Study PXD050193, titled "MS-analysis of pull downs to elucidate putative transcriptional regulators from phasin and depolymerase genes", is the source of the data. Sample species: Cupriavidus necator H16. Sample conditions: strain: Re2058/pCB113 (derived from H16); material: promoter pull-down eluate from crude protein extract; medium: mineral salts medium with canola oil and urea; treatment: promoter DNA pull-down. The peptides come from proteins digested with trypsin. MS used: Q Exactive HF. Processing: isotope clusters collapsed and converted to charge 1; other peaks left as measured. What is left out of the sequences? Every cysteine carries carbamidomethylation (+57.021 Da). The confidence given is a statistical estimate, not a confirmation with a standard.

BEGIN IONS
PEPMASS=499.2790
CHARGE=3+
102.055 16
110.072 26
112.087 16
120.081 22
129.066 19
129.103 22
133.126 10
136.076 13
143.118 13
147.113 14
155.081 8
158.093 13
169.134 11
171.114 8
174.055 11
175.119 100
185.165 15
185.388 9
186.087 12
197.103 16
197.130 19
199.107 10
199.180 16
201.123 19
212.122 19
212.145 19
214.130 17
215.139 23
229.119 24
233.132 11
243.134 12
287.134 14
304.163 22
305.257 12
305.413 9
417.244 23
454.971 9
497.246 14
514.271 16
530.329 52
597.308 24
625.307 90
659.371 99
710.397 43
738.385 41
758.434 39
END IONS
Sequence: GRPEGQIVEIIER
Conf.: 99%
Modifications: none
Elemental formula: C64H110N20O21
Calculated monoisotopic mass: 1494.8154 Da
Explained intensity: 68%
Cleavages seen: 9 of 12
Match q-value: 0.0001
Neutral mass: 1494.815 Da
Order taken from the database: G1-R2, P3-G5
Annotation: 102.055 (imm E), 112.087 (imm R-17), 158.093 (y(1)-17), 175.119 (y(1)), 186.087 (internal-GQ), 197.103 (b(2)-17), 201.123 (internal-VE-28), 214.130 (b(2)), 215.139 (internal-EI-28), 229.119 (internal-VE), 243.134 (internal-EI), 287.134 (y(2)-17), 304.163 (y(2)), 417.244 (y(3)), 497.246 (b(5)), 530.329 (y(4)), 597.308 (a(6)), 625.307 (b(6)), 659.371 (y(5)), 710.397 (a(7)), 738.385 (b(7)), 758.434 (y(6))